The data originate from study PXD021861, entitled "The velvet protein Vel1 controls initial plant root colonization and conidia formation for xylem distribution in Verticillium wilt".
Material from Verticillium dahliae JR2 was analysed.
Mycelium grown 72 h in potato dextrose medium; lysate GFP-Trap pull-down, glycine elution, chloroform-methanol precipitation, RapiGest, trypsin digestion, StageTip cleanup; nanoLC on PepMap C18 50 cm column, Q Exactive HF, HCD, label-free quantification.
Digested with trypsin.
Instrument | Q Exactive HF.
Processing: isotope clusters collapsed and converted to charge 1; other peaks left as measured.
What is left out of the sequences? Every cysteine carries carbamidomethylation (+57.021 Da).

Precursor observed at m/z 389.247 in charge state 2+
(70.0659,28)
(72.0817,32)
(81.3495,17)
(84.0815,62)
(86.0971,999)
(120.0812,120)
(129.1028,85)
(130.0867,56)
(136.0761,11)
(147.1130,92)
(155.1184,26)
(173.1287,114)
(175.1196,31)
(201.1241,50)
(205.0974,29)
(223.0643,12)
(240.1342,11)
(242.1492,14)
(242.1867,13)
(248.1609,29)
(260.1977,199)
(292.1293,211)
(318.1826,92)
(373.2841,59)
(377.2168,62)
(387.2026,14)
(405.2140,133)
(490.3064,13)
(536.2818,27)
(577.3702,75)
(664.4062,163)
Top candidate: LSGFILK
Confidence in the match: very high, 98%
Lower-ranked matches: nothing close
Mods: none
Calculated mass: 776.4796 Da
Cleavages seen: 5 of 6
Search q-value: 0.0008
Protein's organism: Verticillium dahliae
Observed mass: 776.479 Da
Order taken from the database: G3-F4
Labelled peaks: immonium L/I 86.10, int. SGF 292.13, y2 260.20, y6 664.41, b4 405.21, immonium F 120.08, a2 173.13, y1 147.11, int. GFI 318.18, y1-H2O 129.10, y5 577.37, immonium K-NH3 84.08, a4 377.22, y3 373.28, y1-NH3 130.09, b2 201.12, int. GF 205.10, b4-H2O 387.20, y2-H2O 242.19, b3-H2O 240.13